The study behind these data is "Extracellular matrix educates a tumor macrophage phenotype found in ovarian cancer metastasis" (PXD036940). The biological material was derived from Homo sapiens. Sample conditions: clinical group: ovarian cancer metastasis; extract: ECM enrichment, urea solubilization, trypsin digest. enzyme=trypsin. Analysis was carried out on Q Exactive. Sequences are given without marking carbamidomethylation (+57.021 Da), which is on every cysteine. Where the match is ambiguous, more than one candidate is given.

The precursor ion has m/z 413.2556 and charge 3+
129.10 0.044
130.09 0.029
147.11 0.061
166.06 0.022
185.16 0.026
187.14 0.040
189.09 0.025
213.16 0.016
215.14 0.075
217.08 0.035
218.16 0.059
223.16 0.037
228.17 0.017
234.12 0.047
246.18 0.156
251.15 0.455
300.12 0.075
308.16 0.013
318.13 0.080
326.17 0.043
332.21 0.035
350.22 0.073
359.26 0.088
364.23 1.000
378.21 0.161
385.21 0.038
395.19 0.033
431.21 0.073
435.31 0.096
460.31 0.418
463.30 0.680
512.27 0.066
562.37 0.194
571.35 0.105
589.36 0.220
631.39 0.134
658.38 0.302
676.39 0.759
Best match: LHIVVSETLVK
Assignment confidence: 99%
Mods: none | Elemental formula: C57H100N14O16 | Share of listed intensity explained: 91% | Cleavages seen: 9 of 10 | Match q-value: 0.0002
Fragment assignments: [(364.23, "b3+"), (676.39, "y6+"), (463.30, "b4+"), (251.15, "b2+"), (460.31, "y4+"), (658.38, "y6-H2O+"), (589.36, "y5+"), (562.37, "b5+"), (246.18, "y2+"), (631.39, "b6-H2O+"), (571.35, "y5-H2O+"), (435.31, "a4+"), (359.26, "y3+"), (318.13, "SET internal"), (300.12, "SET-H2O internal"), (215.14, "TL internal"), (350.22, "HIV internal"), (431.21, "SETL internal"), (147.11, "y1+"), (129.10, "y1-H2O+"), (187.14, "TL-CO internal"), (223.16, "a2+"), (217.08, "SE internal"), (130.09, "y1-NH3+"), (185.16, "IV-CO internal"), (189.09, "SE-CO internal"), (228.17, "y2-H2O+"), (213.16, "IV internal")]